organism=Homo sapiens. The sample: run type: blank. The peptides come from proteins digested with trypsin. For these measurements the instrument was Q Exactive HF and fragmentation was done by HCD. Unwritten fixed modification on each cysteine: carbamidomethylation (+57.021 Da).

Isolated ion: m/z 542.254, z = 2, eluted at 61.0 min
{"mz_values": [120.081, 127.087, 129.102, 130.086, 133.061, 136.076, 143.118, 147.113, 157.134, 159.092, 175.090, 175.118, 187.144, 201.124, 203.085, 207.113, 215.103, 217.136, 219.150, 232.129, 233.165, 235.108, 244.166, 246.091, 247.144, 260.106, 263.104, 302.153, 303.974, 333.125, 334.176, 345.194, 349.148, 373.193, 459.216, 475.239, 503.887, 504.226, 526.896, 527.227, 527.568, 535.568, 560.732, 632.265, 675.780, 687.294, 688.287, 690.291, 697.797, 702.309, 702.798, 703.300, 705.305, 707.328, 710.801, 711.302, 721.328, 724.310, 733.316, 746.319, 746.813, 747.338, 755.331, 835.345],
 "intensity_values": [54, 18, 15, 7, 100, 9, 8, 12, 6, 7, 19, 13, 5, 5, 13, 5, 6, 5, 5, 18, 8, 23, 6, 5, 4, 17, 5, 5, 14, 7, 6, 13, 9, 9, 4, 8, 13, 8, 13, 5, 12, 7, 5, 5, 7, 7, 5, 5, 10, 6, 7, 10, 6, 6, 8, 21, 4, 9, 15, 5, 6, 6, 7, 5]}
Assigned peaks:
ion	m/z
y1+	133.06
y2+	232.13
b2+	203.09
b3+	260.11
b4+	373.19
b5+	504.23
b7+	705.31
y2-NH3+	215.10
b7-H2O+	687.29
b8-NH3+	835.35
a2+	175.09
a4+	345.19
SF-CO internal	207.11
FV-CO internal	219.15
SF internal	235.11
MN internal	246.09
FV internal	247.14
MGI internal	302.15
MNS internal	333.13
SFV internal	334.18
NSF internal	349.15
immonium F	120.08
Call: AMGIMNSFVN (0.99)
Mods: none; Formula: C46H74N12O14S2; Theoretical neutral mass: 1082.4889 Da; Explained intensity: 50%; Bond coverage: 7 of 9; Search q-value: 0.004; Termini: one end was not made by the enzyme